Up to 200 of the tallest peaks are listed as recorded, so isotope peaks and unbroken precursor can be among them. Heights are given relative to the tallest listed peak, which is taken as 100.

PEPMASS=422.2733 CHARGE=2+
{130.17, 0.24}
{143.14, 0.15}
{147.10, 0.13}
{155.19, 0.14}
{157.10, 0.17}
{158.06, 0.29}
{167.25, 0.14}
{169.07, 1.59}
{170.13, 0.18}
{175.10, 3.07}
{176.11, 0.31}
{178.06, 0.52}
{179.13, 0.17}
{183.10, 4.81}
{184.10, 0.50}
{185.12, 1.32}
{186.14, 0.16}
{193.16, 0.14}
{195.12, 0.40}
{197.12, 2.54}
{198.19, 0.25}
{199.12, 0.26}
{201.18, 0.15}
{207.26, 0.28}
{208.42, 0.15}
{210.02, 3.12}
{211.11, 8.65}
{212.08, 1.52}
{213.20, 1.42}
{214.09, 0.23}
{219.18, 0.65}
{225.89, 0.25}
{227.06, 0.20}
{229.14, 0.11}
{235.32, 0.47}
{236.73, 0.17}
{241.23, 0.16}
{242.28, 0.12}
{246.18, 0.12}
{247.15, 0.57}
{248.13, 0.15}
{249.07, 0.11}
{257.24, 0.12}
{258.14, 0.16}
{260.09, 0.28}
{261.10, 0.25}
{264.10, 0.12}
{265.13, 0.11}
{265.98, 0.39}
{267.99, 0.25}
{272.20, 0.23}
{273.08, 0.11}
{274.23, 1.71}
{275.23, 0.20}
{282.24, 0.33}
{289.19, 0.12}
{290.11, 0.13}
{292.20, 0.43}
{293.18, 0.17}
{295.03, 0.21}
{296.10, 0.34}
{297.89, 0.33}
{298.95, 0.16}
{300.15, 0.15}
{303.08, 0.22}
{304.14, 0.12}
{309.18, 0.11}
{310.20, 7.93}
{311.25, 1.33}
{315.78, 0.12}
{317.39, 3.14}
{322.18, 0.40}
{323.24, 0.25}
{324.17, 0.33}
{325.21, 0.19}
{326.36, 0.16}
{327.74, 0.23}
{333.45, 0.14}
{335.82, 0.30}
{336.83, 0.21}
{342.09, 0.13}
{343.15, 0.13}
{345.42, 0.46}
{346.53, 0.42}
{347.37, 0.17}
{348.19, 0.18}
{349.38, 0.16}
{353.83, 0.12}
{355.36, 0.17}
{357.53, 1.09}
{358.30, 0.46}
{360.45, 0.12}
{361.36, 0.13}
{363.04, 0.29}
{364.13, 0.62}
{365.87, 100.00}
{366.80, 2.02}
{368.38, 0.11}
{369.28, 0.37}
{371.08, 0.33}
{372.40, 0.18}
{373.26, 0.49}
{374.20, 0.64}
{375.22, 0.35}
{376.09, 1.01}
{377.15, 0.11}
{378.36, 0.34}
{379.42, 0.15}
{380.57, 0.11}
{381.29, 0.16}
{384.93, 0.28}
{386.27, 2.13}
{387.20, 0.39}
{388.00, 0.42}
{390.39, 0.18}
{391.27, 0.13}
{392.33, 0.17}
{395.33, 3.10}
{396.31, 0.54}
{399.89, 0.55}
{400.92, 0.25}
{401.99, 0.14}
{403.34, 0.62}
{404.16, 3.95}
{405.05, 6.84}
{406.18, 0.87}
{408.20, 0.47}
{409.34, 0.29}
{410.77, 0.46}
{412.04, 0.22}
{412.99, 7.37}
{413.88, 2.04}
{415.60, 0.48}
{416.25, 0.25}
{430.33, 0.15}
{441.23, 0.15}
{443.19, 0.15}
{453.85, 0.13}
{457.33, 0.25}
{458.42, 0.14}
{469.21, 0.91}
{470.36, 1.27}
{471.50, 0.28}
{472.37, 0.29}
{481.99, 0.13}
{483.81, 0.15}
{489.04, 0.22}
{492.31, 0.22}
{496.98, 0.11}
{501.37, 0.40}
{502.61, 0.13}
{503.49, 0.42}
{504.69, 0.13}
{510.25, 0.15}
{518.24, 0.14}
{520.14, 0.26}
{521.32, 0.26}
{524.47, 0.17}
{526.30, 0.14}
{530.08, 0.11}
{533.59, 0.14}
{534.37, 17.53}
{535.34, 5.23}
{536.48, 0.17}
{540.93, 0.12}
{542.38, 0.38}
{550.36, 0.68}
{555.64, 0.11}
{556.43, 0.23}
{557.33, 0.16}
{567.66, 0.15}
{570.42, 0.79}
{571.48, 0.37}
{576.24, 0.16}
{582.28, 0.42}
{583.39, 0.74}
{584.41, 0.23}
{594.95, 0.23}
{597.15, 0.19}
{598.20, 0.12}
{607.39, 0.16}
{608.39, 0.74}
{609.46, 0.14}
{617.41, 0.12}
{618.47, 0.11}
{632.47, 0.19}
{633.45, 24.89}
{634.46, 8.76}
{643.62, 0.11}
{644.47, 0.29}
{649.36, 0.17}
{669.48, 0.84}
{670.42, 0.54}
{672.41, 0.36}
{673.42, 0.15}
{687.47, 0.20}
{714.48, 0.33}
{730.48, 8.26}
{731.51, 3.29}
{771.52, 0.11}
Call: LPVLFVR [secure, 99%]
Modified residues: none; Calculated monoisotopic mass: 842.5378 Da; Mass error: -6.8 ppm; Source protein: KANL3/Tex30 alpha/beta hydrolase-like domain-containing protein (CHLRE_16g660024v5, A0A2K3CTH3); Position in protein: 323-329; Protein's organism: Chlamydomonas reinhardtii
Matched peaks: 175.10 = y1 | 534.37 = y4 | 633.45 = y5 | 317.39 = y5++ | 730.48 = y6 | 365.87 = y6++ | 211.11 = b2 | 310.20 = b3 | 404.16 = y3-NH3 | 183.10 = a2 | 395.33 = a4 | 535.34 = y4 13C | 634.46 = y5 13C | 731.51 = y6 13C

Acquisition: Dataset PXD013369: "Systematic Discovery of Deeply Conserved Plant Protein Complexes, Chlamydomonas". Sample origin: Chlamydomonas reinhardtii. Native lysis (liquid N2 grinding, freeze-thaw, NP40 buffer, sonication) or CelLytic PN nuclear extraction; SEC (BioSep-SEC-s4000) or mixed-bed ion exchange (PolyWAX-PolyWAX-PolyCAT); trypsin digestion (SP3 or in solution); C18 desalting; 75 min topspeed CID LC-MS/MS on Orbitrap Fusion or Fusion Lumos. Sample conditions: run type: fraction series; strain: UTEX 2337 (cell wall-less); material: whole cells; extract: nuclear extract (CelLytic PN kit); method: size exclusion fractionation (BioSep-SEC-s4000), Orbitrap Fusion; fraction: 34. Proteolysis was carried out with trypsin. Low-resolution MS/MS; allow 0.5 m/z on fragment masses.